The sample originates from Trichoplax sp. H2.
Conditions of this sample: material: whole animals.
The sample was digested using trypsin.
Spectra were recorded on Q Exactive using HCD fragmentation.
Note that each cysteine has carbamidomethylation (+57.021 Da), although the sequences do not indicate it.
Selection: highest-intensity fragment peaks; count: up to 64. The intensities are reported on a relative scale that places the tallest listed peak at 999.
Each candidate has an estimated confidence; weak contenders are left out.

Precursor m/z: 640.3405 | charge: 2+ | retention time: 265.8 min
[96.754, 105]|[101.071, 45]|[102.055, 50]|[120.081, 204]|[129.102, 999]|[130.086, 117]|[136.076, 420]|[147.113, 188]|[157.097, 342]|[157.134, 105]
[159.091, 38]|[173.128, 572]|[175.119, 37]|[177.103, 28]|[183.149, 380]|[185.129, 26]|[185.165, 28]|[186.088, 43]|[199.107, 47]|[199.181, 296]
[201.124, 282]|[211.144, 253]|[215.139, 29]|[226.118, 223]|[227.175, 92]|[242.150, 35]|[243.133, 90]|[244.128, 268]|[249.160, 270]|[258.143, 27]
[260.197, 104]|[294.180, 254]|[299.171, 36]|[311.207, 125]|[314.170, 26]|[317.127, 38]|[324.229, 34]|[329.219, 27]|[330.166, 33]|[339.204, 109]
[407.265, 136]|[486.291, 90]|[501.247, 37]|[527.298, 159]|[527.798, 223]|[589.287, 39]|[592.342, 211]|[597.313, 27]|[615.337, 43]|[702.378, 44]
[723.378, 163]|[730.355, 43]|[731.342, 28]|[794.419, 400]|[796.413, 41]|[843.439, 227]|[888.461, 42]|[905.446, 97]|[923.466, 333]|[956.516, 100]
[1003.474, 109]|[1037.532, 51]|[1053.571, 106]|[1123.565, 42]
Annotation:
ion	m/z
immonium Q	101.071
immonium E	102.055
immonium F	120.081
a2	129.102
y1-NH3	130.086
y1	147.113
b2	157.097
SL-CO internal	173.128
GQ internal	186.088
SL internal	201.124
LE-CO internal	215.139
b3-H2O	226.118
QL internal	242.150
LE internal	243.133
b3	244.128
y2	294.180
GQL internal	299.171
LEA internal	314.170
MGQ internal	317.127
SLE internal	330.166
b4-H2O	339.204
y3	407.265
y5	592.342
y6	723.378
y7	794.419
y8-H2O	905.446
y8	923.466
y10	1123.565
Top candidate: GVSLEAMGQLFK
Probability correct: 0.99
Modifications: none
Intensity explained: 58%
Bonds covered: 9 of 11
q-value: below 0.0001
Protein: Major facilitator superfamily (MFS) profile domain-containing protein (TRIADDRAFT_64243, B3S799)
Observed mass: 1278.666 Da
Order not shown by the fragments: G1-V2, G8-Q9
Likely interfering peptide: IIPLLDEPELK [z=2] - b2 227.175, y2 260.197, b3 324.229, y4 486.291, y5 615.337, y6 730.355, y7 843.439